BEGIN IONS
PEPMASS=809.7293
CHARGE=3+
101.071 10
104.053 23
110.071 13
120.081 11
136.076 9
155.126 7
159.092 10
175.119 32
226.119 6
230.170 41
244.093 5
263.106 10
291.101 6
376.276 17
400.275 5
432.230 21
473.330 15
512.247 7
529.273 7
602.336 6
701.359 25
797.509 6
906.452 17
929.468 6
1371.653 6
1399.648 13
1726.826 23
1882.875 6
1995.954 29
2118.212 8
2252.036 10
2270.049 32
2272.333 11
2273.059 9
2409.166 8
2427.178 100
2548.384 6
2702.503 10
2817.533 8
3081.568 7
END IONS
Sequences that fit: no reliable match
Observed mass: 2426.166 Da

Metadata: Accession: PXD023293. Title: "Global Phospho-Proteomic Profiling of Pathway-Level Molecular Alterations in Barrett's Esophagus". Source organism: Homo sapiens. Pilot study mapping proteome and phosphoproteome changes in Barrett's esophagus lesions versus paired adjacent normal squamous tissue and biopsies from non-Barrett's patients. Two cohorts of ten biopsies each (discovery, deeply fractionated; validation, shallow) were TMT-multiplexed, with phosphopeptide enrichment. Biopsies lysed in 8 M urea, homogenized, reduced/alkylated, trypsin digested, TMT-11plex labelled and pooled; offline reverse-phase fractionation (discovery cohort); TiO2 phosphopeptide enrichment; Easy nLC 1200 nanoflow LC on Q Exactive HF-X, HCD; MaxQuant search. Sample conditions: material: esophageal biopsy; multiplexed: Barrett's esophagus, paired adjacent normal and non-Barrett's control biopsies. The digestion used trypsin. The data come from Q Exactive HF-X. Note that fragments of known charge are reported as if singly charged.